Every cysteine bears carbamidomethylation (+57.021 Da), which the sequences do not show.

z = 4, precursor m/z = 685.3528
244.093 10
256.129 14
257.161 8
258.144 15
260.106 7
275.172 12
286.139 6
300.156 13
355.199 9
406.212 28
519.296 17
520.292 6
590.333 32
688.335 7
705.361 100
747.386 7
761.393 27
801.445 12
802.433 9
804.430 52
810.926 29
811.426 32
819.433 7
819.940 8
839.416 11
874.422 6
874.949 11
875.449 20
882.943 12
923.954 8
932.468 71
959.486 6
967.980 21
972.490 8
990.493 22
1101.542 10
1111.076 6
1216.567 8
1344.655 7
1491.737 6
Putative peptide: VSSVFKDEATVRMAVQDAVDALMQK
Assignment confidence: strong, 90%
Also possible: none in contention
PTMs: none
Chemical formula: C117H196N32O39S2
Theoretical neutral mass: 2737.3779 Da
Error: +1.5 ppm
Explained intensity: 83%
Bond coverage: 10 of 24
Protein: Ran GTPase-activating protein 1 (RANGAP1, P46060)
Residues: 476-500
Organism: Homo sapiens
Labelled peaks: 275.172 y(2) | 406.212 y(3) | 519.296 y(4) | 590.333 y(5) | 705.361 y(6) | 804.430 y(7) | 990.493 y(9) | 761.393 b(14)^2 | 810.926 b(15)^2 | 874.949 b(16)^2 | 932.468 b(17)^2 | 967.980 b(18)^2 | 257.161 y(2)-H2O | 258.144 y(2)-NH3 | 688.335 y(6)-NH3 | 972.490 y(9)-H2O | 256.129 b(3)-H2O | 355.199 b(4)-H2O | 923.954 b(17)-NH3^2 | 244.093 int. QD | 260.106 int. MQ | 286.139 int. DAV | 300.156 int. DAL | 811.426 b(15)^2+i | 875.449 b(16)^2+i

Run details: The sample was taken from Homo sapiens. The sample: strain: U2OS; treatment: hydroxyurea; time: 24 h; extract: His10-SUMO-2 conjugate purification (denaturing). The sample was digested using trypsin. MS/MS fragmentation: HCD.